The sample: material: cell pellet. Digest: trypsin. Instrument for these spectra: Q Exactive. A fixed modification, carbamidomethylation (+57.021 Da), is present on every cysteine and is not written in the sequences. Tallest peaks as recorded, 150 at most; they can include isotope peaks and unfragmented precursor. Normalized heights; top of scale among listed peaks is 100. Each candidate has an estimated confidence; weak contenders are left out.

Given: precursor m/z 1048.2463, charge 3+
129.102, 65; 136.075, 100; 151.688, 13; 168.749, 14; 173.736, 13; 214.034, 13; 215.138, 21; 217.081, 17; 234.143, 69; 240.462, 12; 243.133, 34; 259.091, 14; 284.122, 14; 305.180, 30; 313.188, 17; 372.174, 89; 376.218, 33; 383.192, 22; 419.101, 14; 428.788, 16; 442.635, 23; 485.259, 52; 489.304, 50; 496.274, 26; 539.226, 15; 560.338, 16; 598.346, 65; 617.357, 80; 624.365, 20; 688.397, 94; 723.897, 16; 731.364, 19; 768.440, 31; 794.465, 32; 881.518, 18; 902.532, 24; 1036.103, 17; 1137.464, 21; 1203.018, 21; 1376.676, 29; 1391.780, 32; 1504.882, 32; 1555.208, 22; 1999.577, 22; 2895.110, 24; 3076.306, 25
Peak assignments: 234.14 [y2]; 305.18 [y3]; 376.22 [y4]; 489.30 [y5]; 560.34 [y6]; 617.36 [y7]; 688.40 [y8]; 902.53 [y10]; 1376.68 [y15]; 243.13 [b2]; 372.17 [b3]; 485.26 [b4]; 598.35 [b5]; 768.44 [b7]; 881.52 [b8]; 1504.88 [b14]; 129.10 [y1-H2O]; 215.14 [a2]; 217.08 [int DT]; 259.09 [int EE]; 284.12 [int PDA]; 313.19 [int LAGA]; 383.19 [int PDAV]; 496.27 [int PDAVL]; 136.08 [Imm-Y]
Possible sequences:
* IEELLLGLKPDAVLVYGDTNSTLAGALAASK - 0.99
Mods: none; Theoretical neutral mass: 3141.7173 Da; Mass error: -0.1 ppm; Share of listed intensity explained: 72%; Backbone bonds with an ion: 16 of 30; From protein: UDP-N-acetylglucosamine 2-epimerase (HMPREF9195_00269, A0AA87NU67); Position in protein: 81-111; Stretches of unproven order: I1-E2, L6-G7, K9-L14, V15-Y16, G17-S21, T22-L23, S30-K31